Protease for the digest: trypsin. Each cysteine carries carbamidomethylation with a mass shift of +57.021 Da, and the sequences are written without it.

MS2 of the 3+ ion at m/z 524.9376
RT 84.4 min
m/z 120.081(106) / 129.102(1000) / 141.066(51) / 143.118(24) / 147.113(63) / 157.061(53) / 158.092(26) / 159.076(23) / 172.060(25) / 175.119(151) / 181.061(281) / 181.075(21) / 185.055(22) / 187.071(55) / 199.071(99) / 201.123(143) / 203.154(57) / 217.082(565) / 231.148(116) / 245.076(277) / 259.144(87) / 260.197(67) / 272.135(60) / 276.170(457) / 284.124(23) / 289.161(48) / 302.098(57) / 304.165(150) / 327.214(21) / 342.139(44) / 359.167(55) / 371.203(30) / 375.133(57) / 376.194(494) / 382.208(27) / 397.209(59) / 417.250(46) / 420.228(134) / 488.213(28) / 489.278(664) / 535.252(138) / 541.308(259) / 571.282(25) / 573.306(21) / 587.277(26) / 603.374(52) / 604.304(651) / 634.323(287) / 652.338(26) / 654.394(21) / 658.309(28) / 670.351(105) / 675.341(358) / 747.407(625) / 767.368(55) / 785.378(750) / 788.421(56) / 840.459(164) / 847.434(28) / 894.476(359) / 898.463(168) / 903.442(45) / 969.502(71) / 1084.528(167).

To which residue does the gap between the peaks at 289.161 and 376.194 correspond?
They sit 87.033 apart, and that matches serine (S) (residue mass 87.032).

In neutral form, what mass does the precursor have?
1571.791 Da [(m/z − 1.00728) × 3].

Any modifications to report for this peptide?
The answer is no.

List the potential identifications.
1. DEGLRVDIADLSNR | 0.99

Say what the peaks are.
158.09 y1-NH3 | 159.08 internal EG-CO | 175.12 y1 | 187.07 internal EG | 201.12 internal LS | 217.08 a2 | 245.08 b2 | 272.14 y2-NH3 | 289.16 y2 | 302.10 b3 | 327.21 internal GLR | 359.17 y3-NH3 | 371.20 internal RVD | 376.19 y3 | 489.28 y4 | 571.28 b5 | 587.28 y5-NH3 | 604.30 y5 | 652.34 b6-H2O | 658.31 y6-NH3 | 670.35 b6 | 675.34 y6 | 767.37 b7-H2O | 785.38 b7 | 788.42 y7 | 898.46 b8 | 969.50 b9 | 1084.53 b10

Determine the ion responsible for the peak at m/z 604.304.
That peak, m/z 604.304, is y5: the last 5 residues (DLSNR), charge 1+.